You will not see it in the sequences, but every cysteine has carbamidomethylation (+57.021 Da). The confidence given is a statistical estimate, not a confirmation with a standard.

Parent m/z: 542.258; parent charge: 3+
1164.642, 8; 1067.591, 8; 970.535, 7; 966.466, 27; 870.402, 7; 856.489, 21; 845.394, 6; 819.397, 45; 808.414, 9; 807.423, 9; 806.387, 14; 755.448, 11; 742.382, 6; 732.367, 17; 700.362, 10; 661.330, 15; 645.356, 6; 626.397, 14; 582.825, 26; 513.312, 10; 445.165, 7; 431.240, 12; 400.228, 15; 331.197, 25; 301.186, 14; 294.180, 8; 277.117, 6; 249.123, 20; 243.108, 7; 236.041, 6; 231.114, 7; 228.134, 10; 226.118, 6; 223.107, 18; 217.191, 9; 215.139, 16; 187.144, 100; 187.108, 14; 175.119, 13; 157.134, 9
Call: TIDSNQFSATEHFK [99%]
Chemical formula: C71H105N19O25 | Calculated mass: 1623.7529 Da | Measured neutral mass: 1623.752 Da | Stretches of unproven order: T1-I2, D3-Q6, T10-E11, F13-K14
Peaks accounted for: 294.180 = y2 | 431.240 = y3 | 661.330 = y5 | 732.367 = y6 | 819.397 = y7 | 966.466 = y8 | 215.139 = b2 | 187.144 = a2 | 243.108 = internal-NQ | 445.165 = internal-DSNQ

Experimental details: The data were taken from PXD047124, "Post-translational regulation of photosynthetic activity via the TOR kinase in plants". Sample source (organism): Nicotiana benthamiana. Sample details: material: leaf; treatment: biotin labelling; extract: streptavidin enrichment of biotinylated proteins. Enzymatic digestion was performed using trypsin. Data were collected with HCD fragmentation on Q Exactive.